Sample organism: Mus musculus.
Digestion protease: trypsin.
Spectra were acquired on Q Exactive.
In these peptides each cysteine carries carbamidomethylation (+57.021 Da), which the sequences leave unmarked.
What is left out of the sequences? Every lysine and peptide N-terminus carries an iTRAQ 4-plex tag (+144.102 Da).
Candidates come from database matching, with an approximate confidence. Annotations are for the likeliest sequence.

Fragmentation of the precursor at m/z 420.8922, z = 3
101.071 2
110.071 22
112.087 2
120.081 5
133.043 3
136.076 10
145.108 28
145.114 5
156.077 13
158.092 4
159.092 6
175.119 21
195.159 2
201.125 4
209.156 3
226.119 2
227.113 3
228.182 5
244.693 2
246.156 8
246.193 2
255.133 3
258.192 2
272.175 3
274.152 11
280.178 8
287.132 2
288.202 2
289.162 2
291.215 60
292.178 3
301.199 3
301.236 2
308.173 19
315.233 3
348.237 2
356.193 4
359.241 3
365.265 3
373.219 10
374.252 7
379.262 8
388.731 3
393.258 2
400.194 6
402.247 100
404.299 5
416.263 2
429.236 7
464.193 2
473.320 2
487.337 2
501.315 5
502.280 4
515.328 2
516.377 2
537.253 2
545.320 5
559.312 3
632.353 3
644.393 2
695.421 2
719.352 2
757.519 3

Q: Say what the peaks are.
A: 175.119 = y1+ +R, 373.219 = y3+ +PT, 719.352 = y6+ +CSV, 292.178 = b1+ +F, 429.236 = b2+ +H, 158.092 = y1-NH3+, 356.193 = y3-NH3+, 110.071 = H immonium, 112.087 = R-NH3 immonium, 120.081 = F immonium, 133.043 = C(cam) immonium, 145.108 = intact tag

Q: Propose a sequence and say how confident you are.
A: FHLCSVPTR
Confidence: firm, 99%
Alternative assignments: none

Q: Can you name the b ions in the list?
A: b1 and b2.

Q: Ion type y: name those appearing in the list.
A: y1, y3 and y6.

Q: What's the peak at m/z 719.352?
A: The signal at m/z 719.352 is annotated y6+: the last 6 residues (CSVPTR), charge 1+.